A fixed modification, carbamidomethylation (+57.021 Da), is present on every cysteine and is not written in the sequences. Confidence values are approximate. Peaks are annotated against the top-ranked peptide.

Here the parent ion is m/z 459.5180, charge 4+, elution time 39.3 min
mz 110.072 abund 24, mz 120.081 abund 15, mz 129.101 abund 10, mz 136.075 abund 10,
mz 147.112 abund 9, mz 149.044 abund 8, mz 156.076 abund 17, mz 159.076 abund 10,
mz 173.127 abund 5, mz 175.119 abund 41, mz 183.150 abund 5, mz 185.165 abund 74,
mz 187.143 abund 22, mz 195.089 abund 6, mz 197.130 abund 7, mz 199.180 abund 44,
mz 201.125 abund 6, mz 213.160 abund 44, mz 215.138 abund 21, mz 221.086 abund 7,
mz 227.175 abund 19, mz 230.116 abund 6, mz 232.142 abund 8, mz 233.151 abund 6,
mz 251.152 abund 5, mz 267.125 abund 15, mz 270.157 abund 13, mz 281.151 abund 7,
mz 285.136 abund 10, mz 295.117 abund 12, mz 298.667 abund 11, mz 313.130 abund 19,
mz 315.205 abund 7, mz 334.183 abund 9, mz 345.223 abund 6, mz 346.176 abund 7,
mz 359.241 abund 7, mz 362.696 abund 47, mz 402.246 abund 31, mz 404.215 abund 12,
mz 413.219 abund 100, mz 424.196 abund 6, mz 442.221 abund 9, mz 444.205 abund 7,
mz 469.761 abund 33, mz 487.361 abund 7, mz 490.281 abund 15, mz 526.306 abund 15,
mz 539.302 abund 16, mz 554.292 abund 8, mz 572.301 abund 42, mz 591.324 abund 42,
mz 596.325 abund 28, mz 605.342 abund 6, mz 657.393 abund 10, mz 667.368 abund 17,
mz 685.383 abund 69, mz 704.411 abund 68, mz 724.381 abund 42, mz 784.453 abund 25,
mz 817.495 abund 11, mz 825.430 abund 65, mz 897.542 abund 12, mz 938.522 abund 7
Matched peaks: 110.072 is imm(H); 159.076 is internal-TG; 175.119 is y1; 185.165 is internal-IV-28; 187.143 is internal-IT-28; 195.089 is internal-GH; 197.130 is internal-IT-18; 199.180 is internal-LI-28; 213.160 is internal-IV; 215.138 is internal-IT; 227.175 is internal-LI; 232.142 is y2; 270.157 is y5^2; 298.667 is y6^2; 315.205 is b3; 334.183 is y7^2; 345.223 is y3; 362.696 is y8^2; 402.246 is y4; 404.215 is y9-18^2; 413.219 is y9^2; 469.761 is y10^2; 526.306 is y11^2; 539.302 is y5; 554.292 is b6-18; 572.301 is b6; 596.325 is y6; 657.393 is a7; 667.368 is y7; 685.383 is b7; 724.381 is y8; 784.453 is b8; 825.430 is y9; 897.542 is b9; 938.522 is y10
Proposed sequence: KSVAGEIVLITGAGHGIGR - firm, 99%
Modified residues: none | Matched intensity: 72% | Cleavages seen: 14 of 18

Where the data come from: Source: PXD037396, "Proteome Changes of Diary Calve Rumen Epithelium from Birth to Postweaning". Taxon: Bos taurus. Recorded for this sample: strain: Holstein; material: rumen epithelium. Protein cleavage by trypsin. Fragmentation: HCD; instrument: Q Exactive HF.